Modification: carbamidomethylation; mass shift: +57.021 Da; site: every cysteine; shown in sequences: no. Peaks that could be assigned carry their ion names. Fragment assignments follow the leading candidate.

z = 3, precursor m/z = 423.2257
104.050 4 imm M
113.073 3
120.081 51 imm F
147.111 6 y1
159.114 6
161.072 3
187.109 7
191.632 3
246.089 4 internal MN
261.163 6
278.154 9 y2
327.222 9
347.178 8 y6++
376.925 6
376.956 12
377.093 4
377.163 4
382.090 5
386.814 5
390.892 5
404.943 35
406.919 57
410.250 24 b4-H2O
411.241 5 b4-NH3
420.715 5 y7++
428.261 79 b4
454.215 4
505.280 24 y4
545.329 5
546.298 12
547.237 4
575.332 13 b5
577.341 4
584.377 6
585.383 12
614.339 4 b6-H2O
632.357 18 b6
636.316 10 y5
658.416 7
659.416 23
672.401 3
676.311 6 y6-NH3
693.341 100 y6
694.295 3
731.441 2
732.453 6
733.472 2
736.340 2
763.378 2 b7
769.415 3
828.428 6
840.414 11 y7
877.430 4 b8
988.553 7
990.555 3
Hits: {"RVATFGMNLMK": "firm"}
PTMs: none
Formula: C55H94N16O14S2
Mass error: -1.9 ppm
Explained intensity: 58%
Bond coverage: 7 of 10
Protein match: phosphoenolpyruvate carboxylase (CEY00_Acc28561, A0A2R6PH86)
Protein positions: 548-558
Organism: Actinidia chinensis
Order not shown by the fragments: R1-T4

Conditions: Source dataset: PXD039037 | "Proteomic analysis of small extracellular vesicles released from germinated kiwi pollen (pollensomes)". Organism: Actinidia chinensis. The sample: material: extracellular vesicles from pollen; treatment: germinated pollen; medium: germination medium (10% sucrose, boric acid, calcium nitrate). Cleavage enzyme: trypsin. Acquisition instrument: TripleTOF 6600.